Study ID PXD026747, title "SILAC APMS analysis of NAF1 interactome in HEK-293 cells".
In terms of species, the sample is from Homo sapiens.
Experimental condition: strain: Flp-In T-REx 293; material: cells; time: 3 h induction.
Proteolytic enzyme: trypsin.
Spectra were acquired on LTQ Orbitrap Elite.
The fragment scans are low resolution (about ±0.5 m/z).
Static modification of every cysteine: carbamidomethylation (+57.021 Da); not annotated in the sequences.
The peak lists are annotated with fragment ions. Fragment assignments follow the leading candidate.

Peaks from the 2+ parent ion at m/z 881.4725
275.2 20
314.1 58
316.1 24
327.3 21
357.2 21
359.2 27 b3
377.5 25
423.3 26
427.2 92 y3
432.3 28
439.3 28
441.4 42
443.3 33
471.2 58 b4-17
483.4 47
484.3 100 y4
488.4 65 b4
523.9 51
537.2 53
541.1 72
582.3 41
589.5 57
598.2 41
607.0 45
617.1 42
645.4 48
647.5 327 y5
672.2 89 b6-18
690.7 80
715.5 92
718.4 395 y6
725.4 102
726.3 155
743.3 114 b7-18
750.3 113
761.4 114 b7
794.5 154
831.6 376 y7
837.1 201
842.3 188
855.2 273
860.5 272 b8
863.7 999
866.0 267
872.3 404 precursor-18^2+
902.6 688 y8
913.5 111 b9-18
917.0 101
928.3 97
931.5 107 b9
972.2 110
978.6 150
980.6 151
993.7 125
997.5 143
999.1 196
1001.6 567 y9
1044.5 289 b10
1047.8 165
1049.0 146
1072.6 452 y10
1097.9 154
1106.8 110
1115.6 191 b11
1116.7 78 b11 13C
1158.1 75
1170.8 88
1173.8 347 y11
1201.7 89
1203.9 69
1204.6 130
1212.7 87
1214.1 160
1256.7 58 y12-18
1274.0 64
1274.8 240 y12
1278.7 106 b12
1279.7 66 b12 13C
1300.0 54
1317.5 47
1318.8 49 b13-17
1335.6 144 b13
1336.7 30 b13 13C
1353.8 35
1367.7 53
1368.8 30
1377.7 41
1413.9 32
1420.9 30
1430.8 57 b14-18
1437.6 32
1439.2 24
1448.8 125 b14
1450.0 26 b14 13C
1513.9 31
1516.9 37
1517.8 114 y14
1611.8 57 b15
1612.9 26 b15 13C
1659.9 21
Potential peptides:
#1 LMNETTAVALAYGIYK(+4.03) (prob. 0.99)
Mods: a SILAC label on K16
Elemental formula: C80H124[2H]4N18O24S
Calculated monoisotopic mass: 1760.9321 Da
Matched intensity: 50%
Bond coverage: 14 of 15
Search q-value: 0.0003
Precursor neutral mass: 1760.930 Da
Stretches of unproven order: L1-M2